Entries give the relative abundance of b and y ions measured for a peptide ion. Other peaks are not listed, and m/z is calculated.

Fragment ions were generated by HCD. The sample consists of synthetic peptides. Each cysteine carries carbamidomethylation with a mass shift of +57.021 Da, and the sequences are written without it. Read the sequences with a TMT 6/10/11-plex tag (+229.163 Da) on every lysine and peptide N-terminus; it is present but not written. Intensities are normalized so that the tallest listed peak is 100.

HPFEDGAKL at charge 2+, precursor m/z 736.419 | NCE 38
367.229,100 = b1
464.282,3 = b2
489.360,12 = y2
553.308,4 = y8 2+
560.397,5 = y3
611.350,3 = b3
617.418,42 = y4
670.872,6 = b8 2+
732.445,13 = y5
740.393,4 = b4
855.420,11 = b5
861.488,10 = y6
983.478,2 = b7
1008.556,8 = y7
1105.609,82 = y8

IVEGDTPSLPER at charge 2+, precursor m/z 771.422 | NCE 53
175.119,100 = y1
304.162,5 = y2
343.254,96 = b1
401.214,28 = y3
442.323,34 = b2
514.298,5 = y4
571.365,17 = b3
601.330,2 = y5
628.387,7 = b4
698.383,8 = y6
743.414,41 = b5
799.431,6 = y7
844.461,5 = b6

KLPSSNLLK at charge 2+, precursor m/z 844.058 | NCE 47
376.276,46 = y1
442.802,3 = b4 2+
486.318,4 = b5 2+
489.360,18 = y2
543.340,7 = b6 2+
587.428,100 = b1
602.444,7 = y3
700.512,20 = b2
716.487,3 = y4
803.519,2 = y5
884.597,3 = b4
890.551,3 = y6
987.604,9 = y7
1085.672,9 = b6
1100.688,2 = y8

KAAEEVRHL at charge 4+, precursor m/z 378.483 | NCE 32
132.102,27 = y1
262.669,46 = y4 2+
269.161,15 = y2
294.218,15 = b1 2+
327.190,3 = y5 2+
329.736,33 = b2 2+
365.255,70 = b3 2+
414.924,100 = b7 3+
425.262,33 = y3
429.776,74 = b4 2+
460.610,39 = b8 3+
494.297,100 = b5 2+
524.330,19 = y4
543.832,23 = b6 2+
621.882,48 = b7 2+
653.373,12 = y5
782.416,9 = y6

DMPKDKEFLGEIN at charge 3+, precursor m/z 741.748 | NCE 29
133.061,48 = y1
246.145,23 = y2
345.197,52 = b1
465.778,10 = b4 2+
476.238,16 = b2
523.291,100 = b5 2+
701.920,6 = b6 2+
766.442,13 = b7 2+
825.977,3 = y10 2+
839.976,10 = b8 2+
874.503,10 = y11 2+
896.518,10 = b9 2+
925.028,10 = b10 2+
940.024,13 = y12 2+
989.550,45 = b11 2+
1045.575,6 = b5
1046.092,6 = b12 2+
1178.662,10 = y8

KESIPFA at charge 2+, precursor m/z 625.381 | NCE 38
237.123,31 = y2
334.176,62 = y3
447.260,1 = y4
458.797,100 = b4 2+
507.323,28 = b5 2+
580.858,27 = b6 2+
587.428,10 = b1
716.471,15 = b2
803.503,45 = b3
916.587,31 = b4

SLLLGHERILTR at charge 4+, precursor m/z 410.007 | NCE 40
175.119,46 = y1
276.167,7 = y2
308.851,6 = y7 3+
317.202,100 = b1
329.722,9 = y5 2+
389.251,11 = y3
394.243,8 = y6 2+
430.286,98 = b2
462.772,9 = y7 2+
491.283,36 = y8 2+
502.335,10 = y4
543.370,39 = b3
547.825,16 = y9 2+
713.476,2 = b5

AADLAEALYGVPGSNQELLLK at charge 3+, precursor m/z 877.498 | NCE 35
301.207,3 = b1
372.244,2 = b2
376.276,40 = y1
487.271,16 = b3
489.360,33 = y2
600.355,23 = b4
602.444,28 = y3
664.393,34 = y10 2+
671.393,30 = b5
713.927,1 = y11 2+
715.528,22 = y4
800.435,50 = b6
823.969,2 = y13 2+
844.570,13 = y5
871.472,100 = b7
972.629,5 = y6
984.556,55 = b8
1086.672,4 = y7
1147.620,13 = b9
1173.704,4 = y8
1204.641,33 = b10
1230.725,6 = y9
1303.710,12 = b11
1327.778,83 = y10
1426.847,1 = y11
1483.868,4 = y12

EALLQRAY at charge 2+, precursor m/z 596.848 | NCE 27
182.081,9 = y1
253.118,12 = y2
359.213,29 = b1
409.219,4 = y3
430.250,14 = b2
470.793,100 = b6 2+
506.311,48 = b7 2+
537.278,7 = y4
543.334,43 = b3
650.362,15 = y5
656.418,62 = b4
763.446,18 = y6
784.477,31 = b5
834.483,56 = y7

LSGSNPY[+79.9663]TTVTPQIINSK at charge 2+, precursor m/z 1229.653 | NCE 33
343.254,20 = b1
376.276,18 = y1
430.286,15 = b2
463.308,19 = y2
487.308,10 = b3
574.340,16 = b4
577.351,28 = y3
688.383,100 = b5
690.435,22 = y4
803.519,7 = y5
931.577,3 = y6
1028.630,60 = y7
1129.678,29 = y8
1329.629,6 = b10
1430.677,8 = b11
1770.924,20 = y13
1881.956,2 = b15

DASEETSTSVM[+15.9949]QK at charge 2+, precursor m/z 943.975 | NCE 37
345.197,100 = b1
376.276,75 = y1
416.234,47 = b2
503.266,44 = b3
504.334,53 = y2
632.309,64 = b4
651.370,17 = y3
750.438,6 = y4
761.352,78 = b5
837.470,8 = y5
862.399,44 = b6
938.518,6 = y6
949.431,31 = b7
1025.550,6 = y7
1050.479,28 = b8
1126.598,6 = y8
1137.511,39 = b9
1236.579,22 = b10
1255.640,3 = y9
1471.715,3 = y11
1542.752,3 = y12

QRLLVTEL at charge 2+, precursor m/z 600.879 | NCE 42
132.102,43 = y1
358.229,30 = b1
362.192,8 = y3
370.753,100 = b4 2+
420.287,57 = b5 2+
470.811,53 = b6 2+
514.330,21 = b2
535.332,60 = b7 2+
627.414,15 = b3
740.498,47 = b4
839.566,26 = b5
843.530,9 = y7
940.614,8 = b6
1069.657,9 = b7

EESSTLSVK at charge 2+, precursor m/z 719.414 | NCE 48
359.213,100 = b1
376.276,90 = y1
475.344,21 = y2
488.255,58 = b2
562.376,28 = y3
575.287,35 = b3
662.319,35 = b4
763.367,39 = b5
876.451,14 = b6
963.483,17 = b7

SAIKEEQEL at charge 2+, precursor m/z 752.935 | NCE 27
317.202,11 = b1
388.239,7 = b2
389.203,2 = y3
429.794,10 = b4 2+
494.316,18 = b5 2+
501.323,10 = b3
558.837,37 = b6 2+
622.866,40 = b7 2+
687.387,100 = b8 2+
858.581,2 = b4
1004.546,8 = y6
1116.667,3 = b6
1117.630,5 = y7
1188.667,6 = y8